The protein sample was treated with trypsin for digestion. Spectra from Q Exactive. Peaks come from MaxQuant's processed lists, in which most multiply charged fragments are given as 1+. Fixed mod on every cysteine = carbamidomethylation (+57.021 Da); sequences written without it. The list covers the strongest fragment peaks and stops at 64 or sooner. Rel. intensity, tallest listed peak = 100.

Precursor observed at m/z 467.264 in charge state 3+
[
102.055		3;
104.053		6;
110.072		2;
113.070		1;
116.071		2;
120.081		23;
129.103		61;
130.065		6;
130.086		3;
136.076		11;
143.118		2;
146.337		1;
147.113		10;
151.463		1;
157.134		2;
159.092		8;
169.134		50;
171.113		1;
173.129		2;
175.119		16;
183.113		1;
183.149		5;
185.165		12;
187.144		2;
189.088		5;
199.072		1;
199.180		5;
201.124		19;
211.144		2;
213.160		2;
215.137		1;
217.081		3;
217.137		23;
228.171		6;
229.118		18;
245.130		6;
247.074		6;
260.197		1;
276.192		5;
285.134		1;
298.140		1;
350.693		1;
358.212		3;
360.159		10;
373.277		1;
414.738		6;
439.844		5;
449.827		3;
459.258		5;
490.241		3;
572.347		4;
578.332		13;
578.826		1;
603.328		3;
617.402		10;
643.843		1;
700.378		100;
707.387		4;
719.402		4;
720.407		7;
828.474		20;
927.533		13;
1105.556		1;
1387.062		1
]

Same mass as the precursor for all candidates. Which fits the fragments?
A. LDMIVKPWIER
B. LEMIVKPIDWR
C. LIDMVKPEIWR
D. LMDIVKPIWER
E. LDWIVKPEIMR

D, i.e. LMDIVKPIWER. b and y ions matched: 10 for A, 2 for B, 8 for C, 12 for D and 3 for E.

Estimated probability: 99%
Annotation:
  102.055 imm. E
  104.053 imm. M
  159.092 imm. W
  175.119 y1+
  183.149 internal-PI-CO
  185.165 internal-IV-CO
  201.124 internal-DI-CO
  211.144 internal-PI
  213.160 internal-IV
  217.137 a2+
  228.171 internal-VK
  229.118 internal-DI
  245.130 b2+
  247.074 internal-MD
  350.693 y5++
  360.159 b3+
  414.738 y6++
  490.241 y3+
  578.332 y9++
  603.328 y4+
  643.843 y10++
  700.378 y5+
  828.474 y6+
  927.533 y7+